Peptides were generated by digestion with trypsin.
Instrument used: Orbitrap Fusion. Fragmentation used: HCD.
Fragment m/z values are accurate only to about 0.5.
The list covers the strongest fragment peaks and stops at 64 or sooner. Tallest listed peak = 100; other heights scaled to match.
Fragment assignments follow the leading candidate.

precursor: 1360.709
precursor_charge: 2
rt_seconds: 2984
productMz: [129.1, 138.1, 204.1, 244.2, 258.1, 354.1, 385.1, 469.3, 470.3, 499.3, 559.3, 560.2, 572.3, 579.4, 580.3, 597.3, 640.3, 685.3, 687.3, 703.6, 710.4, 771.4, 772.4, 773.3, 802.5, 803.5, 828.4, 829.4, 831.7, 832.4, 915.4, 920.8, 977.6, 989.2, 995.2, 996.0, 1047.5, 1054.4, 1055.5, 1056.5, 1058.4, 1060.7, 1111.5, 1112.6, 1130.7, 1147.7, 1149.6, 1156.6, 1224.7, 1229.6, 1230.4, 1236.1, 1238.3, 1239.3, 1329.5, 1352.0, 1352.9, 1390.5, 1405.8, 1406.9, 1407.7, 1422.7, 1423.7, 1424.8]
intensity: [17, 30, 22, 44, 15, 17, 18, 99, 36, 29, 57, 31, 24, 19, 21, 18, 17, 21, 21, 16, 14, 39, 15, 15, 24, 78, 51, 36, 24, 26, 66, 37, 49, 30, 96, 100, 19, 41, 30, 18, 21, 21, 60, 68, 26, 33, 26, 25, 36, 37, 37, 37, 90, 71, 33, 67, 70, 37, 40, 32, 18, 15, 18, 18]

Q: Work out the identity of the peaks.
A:
- 244.2: y_2 +PK
- 469.3: y_4 +PQ
- 597.3: y_5 +Q
- 710.4: y_6 +L
- 977.6: y_9 +GPL
- 1147.7: y_11 +GL
- 572.3: b_5
- 687.3: b_6 +D
- 915.4: b_8 +LD
- 1229.6: b_11 +SQV
- 129.1: y_1-H2O
- 354.1: y_3-H2O
- 579.4: y_5-H2O
- 580.3: y_5-NH3
- 1112.6: b_10-H2O
- 1130.7: y_11-NH3 or b_10
- 1352.0: p-H2O++
- 470.3: y_4 isotope

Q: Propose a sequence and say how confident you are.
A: AKEDKDLDSQVSQEGLGPLLQPQPK
Probability correct: 0.99
Other possibilities: none

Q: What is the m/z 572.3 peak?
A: For m/z 572.3, the assignment is b_5: the first 5 residues (AKEDK), charge 1+.